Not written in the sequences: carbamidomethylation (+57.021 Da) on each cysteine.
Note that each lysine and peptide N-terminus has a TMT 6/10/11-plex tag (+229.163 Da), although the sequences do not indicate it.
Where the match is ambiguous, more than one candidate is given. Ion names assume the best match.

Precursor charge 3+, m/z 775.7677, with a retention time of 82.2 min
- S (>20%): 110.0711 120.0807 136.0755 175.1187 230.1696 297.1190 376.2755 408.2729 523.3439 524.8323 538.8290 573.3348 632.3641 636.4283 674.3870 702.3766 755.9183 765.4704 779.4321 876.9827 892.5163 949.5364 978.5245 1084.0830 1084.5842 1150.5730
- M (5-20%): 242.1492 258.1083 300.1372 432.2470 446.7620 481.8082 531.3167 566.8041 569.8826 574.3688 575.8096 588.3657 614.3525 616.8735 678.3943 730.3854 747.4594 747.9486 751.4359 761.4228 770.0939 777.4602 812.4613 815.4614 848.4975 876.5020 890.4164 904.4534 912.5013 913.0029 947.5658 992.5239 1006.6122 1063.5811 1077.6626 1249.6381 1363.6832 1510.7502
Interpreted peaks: 175.1187 -> y1 +R; 573.3348 -> y5; 702.3766 -> y6 +E; 815.4614 -> y7 +I; 978.5245 -> y8 +Y; 1150.5730 -> y10 +GD; 1249.6381 -> y11 +V; 1363.6832 -> y12 +N; 1510.7502 -> y13 +F; 408.2729 -> b3++ +LKD; 481.8082 -> b4++ +F; 538.8290 -> b5++ +N; 588.3657 -> b6++ +V; 616.8735 -> b7++ +G; 674.3870 -> b8++ +D; 755.9183 -> b9++ +Y; 812.4613 -> b10++ +I; 876.9827 -> b11++ +E; 912.5013 -> b12++ +A; 770.0939 -> p-NH3+++; 120.0807 -> imm. F; 136.0755 -> imm. Y; 230.1696 -> cleaved tag; 913.0029 -> b12++ iso1
Suggested sequence: LKDFNVGDYIEAVLDR [almost certain]
Monoisotopic mass: 2324.2782 Da
Error: +1.3 ppm
Matched intensity: 49%
Bonds covered: 11 of 15
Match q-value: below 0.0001
Order taken from the database: L1-D3, V13-D15

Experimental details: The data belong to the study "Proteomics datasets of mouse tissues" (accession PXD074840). Organism(s): Mus musculus. Sample details: strain: C57BL/6N; sex: male and female mixed in TMT set. Proteolysis was carried out with trypsin. Instrument = Orbitrap Exploris 240; fragmentation = HCD.